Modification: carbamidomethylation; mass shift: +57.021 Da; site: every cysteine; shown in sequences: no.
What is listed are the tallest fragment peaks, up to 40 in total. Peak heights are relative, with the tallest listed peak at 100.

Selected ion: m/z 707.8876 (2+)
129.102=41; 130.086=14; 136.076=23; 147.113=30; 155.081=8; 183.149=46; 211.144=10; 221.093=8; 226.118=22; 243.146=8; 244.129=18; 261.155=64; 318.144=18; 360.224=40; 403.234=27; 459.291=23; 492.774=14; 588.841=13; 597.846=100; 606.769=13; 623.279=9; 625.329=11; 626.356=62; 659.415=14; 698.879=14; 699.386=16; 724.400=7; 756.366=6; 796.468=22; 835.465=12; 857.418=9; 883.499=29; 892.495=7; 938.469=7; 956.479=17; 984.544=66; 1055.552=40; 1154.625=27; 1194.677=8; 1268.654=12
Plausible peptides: {"YGPITSHTVVVNK": 0.99}
Modifications: none; Backbone bonds with an ion: 12 of 12; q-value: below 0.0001; Protein: Polyadenylate-binding protein (NEZAVI_LOCUS14044, A0A9P0HQM8); Organism: Nezara viridula
Peak labels:
129.102,y1-H2O
130.086,y1-NH3
136.076,imm(Y)
147.113,y1
155.081,int. GP
183.149,int. PI-CO
211.144,int. PI
221.093,b2
243.146,y2-H2O
244.129,y2-NH3
261.155,y2
318.144,b3
360.224,y3
459.291,y4
492.774,y9++
588.841,y11-H2O++
597.846,y11++
626.356,y12++
659.415,y6
698.879,p-H2O++
699.386,p-H2O++ isotope
756.366,b7
796.468,y7
857.418,b8
883.499,y8
938.469,b9-H2O
956.479,b9
984.544,y9
1055.552,b10
1154.625,b11
1194.677,y11
1268.654,b12

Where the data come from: This one is from Nezara viridula. Sample details: material: salivary glands; sex and stage: mature female; extract: soluble protein extract, trypsin digest. Digestion was done with trypsin. Mass spectrometer used: Q Exactive Plus.